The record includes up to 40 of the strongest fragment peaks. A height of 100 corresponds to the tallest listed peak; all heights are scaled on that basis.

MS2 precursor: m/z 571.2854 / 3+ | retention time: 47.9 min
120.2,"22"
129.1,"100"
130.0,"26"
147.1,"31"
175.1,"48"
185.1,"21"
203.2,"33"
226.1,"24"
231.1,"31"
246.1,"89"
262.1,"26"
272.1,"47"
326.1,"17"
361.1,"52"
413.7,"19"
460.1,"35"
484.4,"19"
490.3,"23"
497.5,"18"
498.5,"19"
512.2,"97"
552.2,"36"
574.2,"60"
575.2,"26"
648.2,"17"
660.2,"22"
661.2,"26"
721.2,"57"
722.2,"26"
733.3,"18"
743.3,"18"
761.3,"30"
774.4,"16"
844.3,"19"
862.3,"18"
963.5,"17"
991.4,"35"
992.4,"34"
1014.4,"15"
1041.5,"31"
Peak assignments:
129.1,a2
175.1,y1
231.1,b4++ or y4++
246.1,y2
361.1,y3
460.1,y4
552.2,y14+++
574.2,y5
575.2,y5 13C
660.2,b6
721.2,y6
722.2,y6 13C
743.3,b7-H2O
761.3,b7
844.3,b8-H2O
862.3,b8
991.4,b9
Leading candidate: GVFREATTEFNVDAR - 99%
Chemical formula: C74H114N22O25; Monoisotopic mass: 1710.8325 Da; Mass error: +1.1 ppm; Matched intensity: 53%; Backbone bonds with an ion: 10 of 14; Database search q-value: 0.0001; Order not fixed by the main ion series: V2-A6

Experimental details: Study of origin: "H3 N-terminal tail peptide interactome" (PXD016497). Sample organism: Xenopus laevis. Recorded for this sample: material: egg extract; extract: biotinylated H3.3 N-terminal tail peptide pull-down, streptavidin beads. Digestion: trypsin. Spectra were acquired by HCD fragmentation; the instrument was Orbitrap Fusion. Expect fragment mass errors of up to 0.5 m/z.